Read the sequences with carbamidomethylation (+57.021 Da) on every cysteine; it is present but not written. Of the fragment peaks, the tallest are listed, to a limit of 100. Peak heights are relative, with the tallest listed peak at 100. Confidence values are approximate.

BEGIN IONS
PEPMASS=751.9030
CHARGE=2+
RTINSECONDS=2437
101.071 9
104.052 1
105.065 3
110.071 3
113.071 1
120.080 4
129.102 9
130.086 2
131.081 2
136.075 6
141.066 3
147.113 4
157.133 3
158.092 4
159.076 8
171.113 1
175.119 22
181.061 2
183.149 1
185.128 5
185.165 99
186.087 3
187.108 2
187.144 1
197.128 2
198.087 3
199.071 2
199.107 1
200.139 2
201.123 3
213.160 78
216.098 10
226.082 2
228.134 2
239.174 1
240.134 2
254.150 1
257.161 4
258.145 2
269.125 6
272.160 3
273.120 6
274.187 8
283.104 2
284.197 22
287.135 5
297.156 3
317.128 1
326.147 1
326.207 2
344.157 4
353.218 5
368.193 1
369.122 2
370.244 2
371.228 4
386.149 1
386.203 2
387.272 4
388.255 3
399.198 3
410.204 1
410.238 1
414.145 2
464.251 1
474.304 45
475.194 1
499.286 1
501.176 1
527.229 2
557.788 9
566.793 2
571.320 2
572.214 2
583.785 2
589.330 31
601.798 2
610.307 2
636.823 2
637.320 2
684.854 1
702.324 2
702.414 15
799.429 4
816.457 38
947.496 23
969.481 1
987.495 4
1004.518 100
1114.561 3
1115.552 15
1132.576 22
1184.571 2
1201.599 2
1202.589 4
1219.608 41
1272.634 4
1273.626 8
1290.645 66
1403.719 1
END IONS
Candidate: VIASQGMNIDSIVR [confident, 99%]
PTMs: none | Elemental formula: C63H111N19O21S | Theoretical neutral mass: 1501.7923 Da | Bond coverage: 13 of 13 | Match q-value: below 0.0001 | Order not fixed by the main ion series: none
Ion assignments:
101.071,immonium Q
104.052,immonium M
131.081,AS-CO internal
141.066,AS-H2O internal
157.133,IA-CO internal
158.092,y1-NH3
159.076,AS internal
175.119,y1
185.128,IA internal
185.165,a2
186.087,QG internal
198.087,SQ-H2O internal
200.139,NI-CO internal
201.123,SI internal
213.160,b2
216.098,SQ internal
228.134,NI internal
254.150,IAS-H2O internal
257.161,y2-NH3
269.125,ASQ-H2O internal
272.160,IAS internal
273.120,SQG internal
274.187,y2
284.197,b3
287.135,ASQ internal
317.128,QGM internal
344.157,ASQG internal
353.218,b4-H2O
370.244,y3-NH3
371.228,b4
387.272,y3
474.304,y4
499.286,b5
557.788,y10-H2O++
566.793,y10++
571.320,y5-H2O
589.330,y5
601.798,y11-NH3++
610.307,y11++
636.823,y12-H2O++
637.320,y12-H2O++ 13C
702.414,y6
799.429,y7-NH3
816.457,y7
947.496,y8
987.495,y9-NH3
1004.518,y9
1114.561,y10-H2O
1115.552,y10-NH3
1132.576,y10
1201.599,y11-H2O
1202.589,y11-NH3
1219.608,y11
1272.634,y12-H2O
1273.626,y12-NH3
1290.645,y12
1403.719,y13

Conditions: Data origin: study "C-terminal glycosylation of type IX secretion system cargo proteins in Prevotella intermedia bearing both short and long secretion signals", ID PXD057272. The sample originates from Prevotella intermedia ATCC 25611 = DSM 20706. Recorded for this sample: strain: ATCC 25611; medium: brain-heart infusion and tryptic soy broth with hemin, vitamin K and cysteine; time: 24 h growth. Proteolysis was carried out with trypsin. The experiment used Orbitrap Fusion Lumos as its mass spectrometer.